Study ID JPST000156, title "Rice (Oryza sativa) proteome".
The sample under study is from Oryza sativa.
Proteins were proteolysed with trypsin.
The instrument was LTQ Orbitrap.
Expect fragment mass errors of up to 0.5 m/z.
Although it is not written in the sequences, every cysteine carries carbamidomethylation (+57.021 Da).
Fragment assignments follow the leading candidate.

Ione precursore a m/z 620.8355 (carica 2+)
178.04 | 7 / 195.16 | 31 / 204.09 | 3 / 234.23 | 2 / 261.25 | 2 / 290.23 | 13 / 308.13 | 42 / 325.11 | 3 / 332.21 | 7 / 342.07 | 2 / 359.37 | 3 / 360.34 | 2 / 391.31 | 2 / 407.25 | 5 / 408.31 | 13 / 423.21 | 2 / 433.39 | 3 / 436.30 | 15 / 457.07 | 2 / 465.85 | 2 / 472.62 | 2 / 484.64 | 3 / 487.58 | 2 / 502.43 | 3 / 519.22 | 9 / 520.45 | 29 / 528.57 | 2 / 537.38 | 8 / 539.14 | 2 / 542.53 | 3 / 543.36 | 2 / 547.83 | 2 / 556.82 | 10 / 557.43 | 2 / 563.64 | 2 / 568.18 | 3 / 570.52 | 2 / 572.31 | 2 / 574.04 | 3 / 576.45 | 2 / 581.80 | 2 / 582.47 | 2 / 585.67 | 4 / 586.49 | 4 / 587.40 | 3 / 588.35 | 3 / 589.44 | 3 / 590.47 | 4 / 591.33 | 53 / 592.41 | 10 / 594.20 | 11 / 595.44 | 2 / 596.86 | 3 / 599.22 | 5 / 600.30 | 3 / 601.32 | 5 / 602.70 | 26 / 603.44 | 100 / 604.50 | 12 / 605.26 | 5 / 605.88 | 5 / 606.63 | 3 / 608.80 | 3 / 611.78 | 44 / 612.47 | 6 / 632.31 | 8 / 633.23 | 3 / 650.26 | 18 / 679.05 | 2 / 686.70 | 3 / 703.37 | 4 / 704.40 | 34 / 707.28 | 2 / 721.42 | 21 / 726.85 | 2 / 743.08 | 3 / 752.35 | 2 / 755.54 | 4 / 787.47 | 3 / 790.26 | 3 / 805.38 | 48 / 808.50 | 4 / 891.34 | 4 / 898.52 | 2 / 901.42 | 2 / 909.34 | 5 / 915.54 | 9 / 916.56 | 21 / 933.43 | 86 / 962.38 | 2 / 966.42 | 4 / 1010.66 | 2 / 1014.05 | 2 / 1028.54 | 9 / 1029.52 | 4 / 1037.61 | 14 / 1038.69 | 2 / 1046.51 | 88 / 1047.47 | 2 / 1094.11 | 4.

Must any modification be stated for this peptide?
No modification to report.

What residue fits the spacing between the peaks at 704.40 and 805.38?
For a gap of 100.98, the match is threonine (T), with residue mass 101.05.

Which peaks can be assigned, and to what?
204.09 y2 +GK, 332.21 y4 +GA, 433.39 y5 +T, 591.33 y7 +AS, 704.40 y8 +L, 805.38 y9 +T, 933.43 y10 +Q, 1046.51 y11 +I, 195.16 b2 +GH, 308.13 b3 +I, 436.30 b4 +Q, 537.38 b5 +T, 650.26 b6 +L, 721.42 b7 +A, 808.50 b8 +S, 966.42 b10 +TG, 1037.61 b11 +A, 787.47 y9-H2O, 915.54 y10-H2O, 916.56 y10-NH3, 1028.54 y11-H2O, 290.23 b3-H2O, 519.22 b5-H2O, 632.31 b6-H2O, 703.37 b7-H2O, 408.31 a4, 520.45 y6 or b5-NH3, 611.78 prec-H2O++, 592.41 y7 iso1, 1038.69 b11 iso1, 1047.47 y11 iso1

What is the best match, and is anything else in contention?
GHIQTLASTGAGK [99%]

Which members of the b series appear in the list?
b2, b3, b4, b5, b6, b7, b8, b10 and b11.

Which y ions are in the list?
y2, y4, y5, y7, y8, y9, y10 and y11.

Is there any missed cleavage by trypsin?
Missed sites: 0.